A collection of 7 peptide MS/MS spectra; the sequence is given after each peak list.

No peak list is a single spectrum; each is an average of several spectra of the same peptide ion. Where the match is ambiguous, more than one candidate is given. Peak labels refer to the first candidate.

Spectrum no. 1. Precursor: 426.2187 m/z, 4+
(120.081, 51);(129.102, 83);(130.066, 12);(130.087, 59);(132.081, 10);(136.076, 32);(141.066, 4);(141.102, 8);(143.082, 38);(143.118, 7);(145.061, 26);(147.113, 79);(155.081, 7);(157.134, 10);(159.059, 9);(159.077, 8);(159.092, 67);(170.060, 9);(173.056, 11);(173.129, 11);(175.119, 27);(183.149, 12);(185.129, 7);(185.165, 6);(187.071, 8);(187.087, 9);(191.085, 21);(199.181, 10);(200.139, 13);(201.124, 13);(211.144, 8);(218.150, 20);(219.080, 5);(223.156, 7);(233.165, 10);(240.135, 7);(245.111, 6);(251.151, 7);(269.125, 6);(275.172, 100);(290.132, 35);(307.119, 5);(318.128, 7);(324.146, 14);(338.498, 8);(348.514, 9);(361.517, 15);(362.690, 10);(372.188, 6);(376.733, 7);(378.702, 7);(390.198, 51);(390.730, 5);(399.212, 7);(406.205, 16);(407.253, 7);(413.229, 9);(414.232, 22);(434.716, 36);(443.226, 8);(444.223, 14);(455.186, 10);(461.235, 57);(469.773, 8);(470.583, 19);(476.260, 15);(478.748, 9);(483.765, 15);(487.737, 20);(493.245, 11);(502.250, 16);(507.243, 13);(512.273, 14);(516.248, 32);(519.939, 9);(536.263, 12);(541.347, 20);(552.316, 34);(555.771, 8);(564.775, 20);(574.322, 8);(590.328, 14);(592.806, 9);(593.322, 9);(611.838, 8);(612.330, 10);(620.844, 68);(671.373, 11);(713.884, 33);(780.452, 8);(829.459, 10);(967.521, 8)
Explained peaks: y1 +K (147.113), y2 +A (218.150), y3 +G (275.172), y4 +D (390.198), y5 +A (461.235), y6 +L (574.322), y7 +P (671.373), y10(2+) +IRY (552.316), y11(2+) +H (620.844), y11(3+) (414.232), y12(2+) +W (713.884), y12(3+) (476.260), y13(3+) +M (519.939), b2 +GS (145.061), b7(2+) (434.716), b8(2+) +Y (516.248), b9(2+) +P (564.775), y1-H2O (129.102), y1-NH3 (130.087), y2-H2O (200.139), y2-NH3 (201.124), y4-H2O (372.188), y4-NH3(2+) (187.087), y5-H2O (443.226), y11-H2O(2+) (611.838), b8-H2O(2+) (507.243), b9-H2O(2+) (555.771), int LA-CO (157.134), int AD-CO (159.077), int DG (173.056), int PL-CO (183.149), int LA (185.129), int AD (187.071), int SM-CO (191.085), int PL (211.144), int SM (219.080), int HI-CO (223.156), int HI (251.151), int MW-CO (290.132), int MW (318.128), int WH (324.146), int HIR (407.253), int MWH (455.186), Y immonium (136.076), W immonium (159.092), y11-H2O(2+) isotope (612.330)
Candidates, best first: {"GSMWHIRYPLADGAK": "near certain, 99%"}
Protein match: Valine--tRNA ligase (valS, P07118); Residues: 195-209; Residues whose order the peaks leave open: G1-S2, I6-R7

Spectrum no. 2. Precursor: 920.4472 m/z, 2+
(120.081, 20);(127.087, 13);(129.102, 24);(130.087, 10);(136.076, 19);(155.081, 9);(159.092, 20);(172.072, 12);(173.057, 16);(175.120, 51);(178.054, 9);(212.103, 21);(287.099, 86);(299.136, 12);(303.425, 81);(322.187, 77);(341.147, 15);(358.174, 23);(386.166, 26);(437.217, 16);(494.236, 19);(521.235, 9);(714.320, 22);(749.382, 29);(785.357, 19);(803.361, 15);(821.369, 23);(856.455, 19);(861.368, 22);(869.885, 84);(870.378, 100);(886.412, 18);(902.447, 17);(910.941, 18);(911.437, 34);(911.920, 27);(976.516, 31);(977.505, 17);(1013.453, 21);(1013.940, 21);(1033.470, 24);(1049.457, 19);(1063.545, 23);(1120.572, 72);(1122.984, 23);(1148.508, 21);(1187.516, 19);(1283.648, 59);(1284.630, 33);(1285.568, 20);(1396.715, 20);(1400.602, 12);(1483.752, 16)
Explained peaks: y1 +R (175.120), y2 +F (322.187), y3 +D (437.217), y7 (749.382), y10 +GGL (976.516), y11 +S (1063.545), y12 +G (1120.572), y13 +Y (1283.648), y14 +L (1396.715), y15 +S (1483.752), b2 +GP (155.081), b13 (1148.508), b14-H2O (1187.516), a2 (127.087), parent-H2O(2+) (911.437), parent-NH3(2+) (911.920), F immonium (120.081), Y immonium (136.076), y10 isotope (977.505)
Candidates, best first: {"GPN[+0.9840]SSLYGSGGLGGVVDFR": "near certain, 99%"}
Residues whose order the peaks leave open: G1-P2, N3-S4, G10-L12, G14-V16

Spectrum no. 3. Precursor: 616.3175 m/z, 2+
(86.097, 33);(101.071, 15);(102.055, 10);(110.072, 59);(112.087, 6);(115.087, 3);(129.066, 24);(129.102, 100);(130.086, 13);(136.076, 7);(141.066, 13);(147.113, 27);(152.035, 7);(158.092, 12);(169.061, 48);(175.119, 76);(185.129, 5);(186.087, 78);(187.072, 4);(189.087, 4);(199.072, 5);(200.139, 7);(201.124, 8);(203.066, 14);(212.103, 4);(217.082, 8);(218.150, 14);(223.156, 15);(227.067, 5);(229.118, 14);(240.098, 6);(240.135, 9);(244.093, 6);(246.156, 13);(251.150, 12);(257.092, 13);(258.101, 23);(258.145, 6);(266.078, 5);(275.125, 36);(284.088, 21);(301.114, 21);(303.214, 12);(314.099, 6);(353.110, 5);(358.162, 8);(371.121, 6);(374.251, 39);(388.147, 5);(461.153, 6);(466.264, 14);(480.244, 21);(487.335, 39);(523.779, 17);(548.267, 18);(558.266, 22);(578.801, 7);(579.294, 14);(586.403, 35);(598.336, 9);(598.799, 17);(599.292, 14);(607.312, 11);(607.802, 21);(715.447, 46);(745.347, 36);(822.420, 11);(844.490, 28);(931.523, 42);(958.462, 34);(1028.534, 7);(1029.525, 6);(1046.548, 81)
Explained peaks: y1 +R (175.119), y2 +K (303.214), y3 +A (374.251), y4 +I (487.335), y5 +V (586.403), y6 +E (715.447), y7 +E (844.490), y8 +S (931.523), y8(2+) (466.264), y9 +D (1046.548), y9(2+) (523.779), b2 +GQ (186.087), b3 +D (301.114), b4 +S (388.147), y9-H2O (1028.534), y9-NH3 (1029.525), y10-H2O(2+) (578.801), y10-NH3(2+) (579.294), b2-NH3 (169.061), b3-NH3 (284.088), b4-NH3 (371.121), a2 (158.092), parent-H2O(2+) (607.312), parent-NH3(2+) (607.802), int IA (185.129), int SE-CO (189.087), int SE-H2O (199.072), int AK (200.139), int EV-CO (201.124), int DS (203.066), int SE (217.082), int EV (229.118), int QD (244.093), int EEV (358.162), int DSEE (461.153), L/I immonium (86.097), Q immonium (101.071), E immonium (102.055), R-NH3 immonium (112.087)
Candidates, best first: {"GQDSEEVIAKR": "near certain, 99%"}
Protein match: Guanylate kinase (gmk, P60546); Residues: 139-149; Residues whose order the peaks leave open: G1-Q2

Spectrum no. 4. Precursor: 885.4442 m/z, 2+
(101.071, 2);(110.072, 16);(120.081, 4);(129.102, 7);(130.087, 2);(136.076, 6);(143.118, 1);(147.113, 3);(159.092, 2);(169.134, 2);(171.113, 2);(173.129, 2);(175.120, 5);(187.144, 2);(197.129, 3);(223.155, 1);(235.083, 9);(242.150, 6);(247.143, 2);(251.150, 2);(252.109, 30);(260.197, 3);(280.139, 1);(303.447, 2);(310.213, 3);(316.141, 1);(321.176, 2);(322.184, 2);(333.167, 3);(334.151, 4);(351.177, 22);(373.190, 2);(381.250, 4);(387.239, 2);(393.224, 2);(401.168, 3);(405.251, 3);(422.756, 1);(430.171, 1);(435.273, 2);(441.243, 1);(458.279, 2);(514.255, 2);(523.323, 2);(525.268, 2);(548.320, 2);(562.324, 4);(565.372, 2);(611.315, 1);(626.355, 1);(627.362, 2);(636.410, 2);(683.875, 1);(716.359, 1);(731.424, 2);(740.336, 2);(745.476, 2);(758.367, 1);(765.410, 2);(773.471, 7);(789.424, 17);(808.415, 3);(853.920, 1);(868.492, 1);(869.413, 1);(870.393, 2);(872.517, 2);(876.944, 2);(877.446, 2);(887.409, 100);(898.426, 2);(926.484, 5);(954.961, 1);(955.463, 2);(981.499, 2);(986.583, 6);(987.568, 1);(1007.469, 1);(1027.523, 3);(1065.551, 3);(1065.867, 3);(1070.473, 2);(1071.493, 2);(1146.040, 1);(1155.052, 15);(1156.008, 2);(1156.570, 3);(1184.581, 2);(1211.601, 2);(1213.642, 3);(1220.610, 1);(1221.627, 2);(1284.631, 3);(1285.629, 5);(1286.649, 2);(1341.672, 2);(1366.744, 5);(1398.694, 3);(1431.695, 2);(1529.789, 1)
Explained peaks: y1 +K (147.113), y3 +SS (321.176), y5 +GF (525.268), y8 +PSV (808.415), y9 +M[+15.9949] (955.463), y10 +D (1070.473), y12 +TI (1284.631), b2 +GI (171.113), b3 +A (242.150), b4 +M (373.190), y1-H2O (129.102), y1-NH3 (130.087), y12-CH4SO (1220.610), b14-H2O (1431.695), a2 (143.118), parent-NH3(2+) (876.944), F immonium (120.081), parent-NH3(2+) isotope (877.446), y10 isotope (1071.493), y12 isotope (1285.629), y12 2nd isotope (1286.649)
Candidates, best first: {"GIAMLTIDM[+15.9949]PSVGFSSK": "very likely, 90%"}
Protein match: Esterase FrsA (frsA, P04335); Residues: 222-238; Residues whose order the peaks leave open: G1-I2, T6-I7, P10-V12, G13-F14

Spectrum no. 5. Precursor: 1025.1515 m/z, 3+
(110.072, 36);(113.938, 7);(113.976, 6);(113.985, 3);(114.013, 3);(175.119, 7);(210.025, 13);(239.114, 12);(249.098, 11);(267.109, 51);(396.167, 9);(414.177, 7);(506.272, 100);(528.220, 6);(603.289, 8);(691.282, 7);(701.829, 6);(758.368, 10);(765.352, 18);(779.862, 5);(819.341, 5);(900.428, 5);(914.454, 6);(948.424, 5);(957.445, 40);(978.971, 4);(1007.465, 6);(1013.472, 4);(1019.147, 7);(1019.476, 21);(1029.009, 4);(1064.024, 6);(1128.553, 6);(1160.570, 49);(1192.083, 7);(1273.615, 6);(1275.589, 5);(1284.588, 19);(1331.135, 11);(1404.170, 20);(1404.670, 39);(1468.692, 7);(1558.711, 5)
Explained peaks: y1 +R (175.119), y4 +PAY (506.272), y10 (1160.570), y11 +D (1275.589), y14 +PGE (1558.711), y14(2+) (779.862), y16(2+) +RL (914.454), y17(2+) +E (978.971), y19(2+) +AV (1064.024), y21(2+) +QQ (1192.083), y22(2+) +Y (1273.615), y24(2+) +FN (1404.170), y25(2+) +E (1468.692), b2 +HE (267.109), b3 +F (414.177), b4 +N (528.220), b5 +Y (691.282), b6 +Q (819.341), b11(2+) (701.829), b12(2+) +L (758.368), b16(2+) (957.445), b22(2+) (1284.588), y5-H2O (603.289), b2-H2O (249.098), b3-H2O (396.167), a2 (239.114), parent-H2O(3+) (1019.147), parent-NH3(3+) (1019.476), H immonium (110.072), y24(2+) isotope (1404.670)
Candidates, best first: {"HEFNYQQAVERLPGEDPSQLNDPAYR": "near certain, 99%"}
Residues whose order the peaks leave open: A8-V9, P13-E15, P17-D22, P23-Y25

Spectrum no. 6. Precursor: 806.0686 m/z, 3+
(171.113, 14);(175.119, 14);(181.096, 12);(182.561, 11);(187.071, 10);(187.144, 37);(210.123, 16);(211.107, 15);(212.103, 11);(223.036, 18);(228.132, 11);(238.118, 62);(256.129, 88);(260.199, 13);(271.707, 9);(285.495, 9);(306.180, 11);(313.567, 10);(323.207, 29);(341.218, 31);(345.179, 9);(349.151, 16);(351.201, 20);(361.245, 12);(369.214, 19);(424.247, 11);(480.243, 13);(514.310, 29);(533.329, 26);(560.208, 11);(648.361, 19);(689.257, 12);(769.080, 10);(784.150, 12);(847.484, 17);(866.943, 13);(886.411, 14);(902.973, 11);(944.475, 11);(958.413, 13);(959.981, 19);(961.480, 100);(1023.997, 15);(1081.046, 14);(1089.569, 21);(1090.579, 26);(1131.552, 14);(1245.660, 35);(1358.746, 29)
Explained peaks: y2 +IK (260.199), y3 +T (361.245), y5 +AT (533.329), y6 +D (648.361), y9 +PTD (961.480), y10 +K (1089.569), y12 +GV (1245.660), y13 +L (1358.746), y16(2+) +C[+57.0215]N[+0.9840]V (866.943), y18(2+) +DA (959.981), y20(2+) +LE (1081.046), y21(2+) +T (1131.552), b3 +GPT (256.129), b4 +L (369.214), y9-NH3 (944.475), b3-H2O (238.118), b4-H2O (351.201), b5-H2O (480.243), a3 (228.132), a4 (341.218), int LG (171.113), int DA (187.071), y10 isotope (1090.579)
Candidates, best first: {"GPTLEDAC[+57.0215]N[+0.9840]VLGVKPTDDATTIK": "near certain, 99%"}
Protein match: Co-chaperone protein DjlA (djlA, P31680); Residues: 200-222; Residues whose order the peaks leave open: G1-P2, D6-A7, C8-V10, G12-V13, P15-D17, A19-T20, I22-K23

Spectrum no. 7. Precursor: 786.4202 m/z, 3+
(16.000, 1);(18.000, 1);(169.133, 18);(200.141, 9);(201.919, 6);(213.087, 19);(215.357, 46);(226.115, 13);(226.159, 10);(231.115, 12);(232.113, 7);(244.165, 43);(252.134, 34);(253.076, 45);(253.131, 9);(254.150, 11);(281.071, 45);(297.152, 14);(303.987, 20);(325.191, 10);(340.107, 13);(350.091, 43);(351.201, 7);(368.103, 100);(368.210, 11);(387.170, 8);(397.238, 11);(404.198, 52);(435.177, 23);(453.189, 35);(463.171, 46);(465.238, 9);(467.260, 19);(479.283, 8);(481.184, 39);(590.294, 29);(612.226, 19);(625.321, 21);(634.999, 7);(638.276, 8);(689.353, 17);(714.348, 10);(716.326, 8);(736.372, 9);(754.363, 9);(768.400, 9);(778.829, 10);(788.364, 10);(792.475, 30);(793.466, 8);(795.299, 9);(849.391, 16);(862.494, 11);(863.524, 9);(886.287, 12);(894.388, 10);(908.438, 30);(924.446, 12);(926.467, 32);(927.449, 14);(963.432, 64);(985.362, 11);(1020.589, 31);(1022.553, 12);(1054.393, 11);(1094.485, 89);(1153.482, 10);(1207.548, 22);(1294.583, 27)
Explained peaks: y10 (1020.589), b3 +GPV (254.150), b4 +A (325.191), b6 +AA (467.260), b8 +SA (625.321), b9 +E (754.363), b11 +AT (926.467), y2-NH3 (213.087), y17-H2O(2+) (793.466), b9-H2O (736.372), b11-H2O (908.438), a3 (226.159)
Candidates, best first: {"GPVAAASAEATPATAAPVAKPQAVPN": "very likely, 90%"}
Protein match: PTS system N-acetylglucosamine-specific EIICBA component (nagE, P09323); Residues: 469-494; Residues whose order the peaks leave open: G1-V3, S7-A8, A10-T11, P12-A16, P17-N26

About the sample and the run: Material from Escherichia coli was analysed. Fragmentation type: HCD.